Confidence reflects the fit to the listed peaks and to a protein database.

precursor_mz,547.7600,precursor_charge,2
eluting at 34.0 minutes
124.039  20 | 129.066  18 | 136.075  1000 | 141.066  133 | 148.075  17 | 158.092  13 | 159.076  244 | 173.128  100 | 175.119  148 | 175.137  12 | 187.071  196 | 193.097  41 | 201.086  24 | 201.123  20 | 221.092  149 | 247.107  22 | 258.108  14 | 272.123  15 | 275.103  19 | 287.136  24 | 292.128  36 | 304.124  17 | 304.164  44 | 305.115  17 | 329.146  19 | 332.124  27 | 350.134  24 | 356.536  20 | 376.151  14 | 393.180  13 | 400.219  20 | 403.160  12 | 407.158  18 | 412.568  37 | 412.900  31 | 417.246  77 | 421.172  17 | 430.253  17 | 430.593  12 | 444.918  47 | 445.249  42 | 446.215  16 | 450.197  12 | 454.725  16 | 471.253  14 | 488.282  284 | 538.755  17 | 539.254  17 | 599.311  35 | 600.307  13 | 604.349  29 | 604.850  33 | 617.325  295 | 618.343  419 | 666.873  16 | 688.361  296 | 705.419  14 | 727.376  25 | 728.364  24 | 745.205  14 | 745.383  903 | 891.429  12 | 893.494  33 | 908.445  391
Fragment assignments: Y immonium 136.075, y7 745.383, y8 908.445, y6 688.361, y5 617.325, y4 488.282, a2 159.076, b2 187.071, int. YG 221.092, y1 175.119, y3 417.246, y2 304.164, int. YG-CO 193.097, int. YGA 292.128, y5-H2O 599.311, b3-H2O 332.124, y7-H2O 727.376, int. AE 201.086, y7-NH3 728.364, y2-NH3 287.136, b3 350.134, y3-NH3 400.219, int. GAEA 329.146, b4 407.158, int. GA 129.066, int. EYGA 421.172, precursor-H2O^2 iso1 539.254, precursor-H2O^2 538.755, y8^2 454.725, y8-NH3^2 446.215, int. AEA 272.123, y4-NH3 471.253, int. GAE 258.108, y1-NH3 158.092
Proposed sequence: GEYGAEALER, probability 99%
Molecular formula: C46H71N13O18
Monoisotopic mass: 1093.5040 Da
Explained intensity: 79%
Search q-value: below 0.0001
Protein's organism: Homo sapiens
Precursor neutral mass: 1093.505 Da
Residues the ladder does not order: G1-E2

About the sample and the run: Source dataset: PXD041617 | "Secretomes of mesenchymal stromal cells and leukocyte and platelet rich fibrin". Species sampled: Homo sapiens. Recorded for this sample: material: L-PRF conditioned medium; extract: conditioned medium, 3 kDa ultrafiltration. Proteins were digested with trypsin. Note that the data were acquired on LTQ Orbitrap Elite with HCD fragmentation.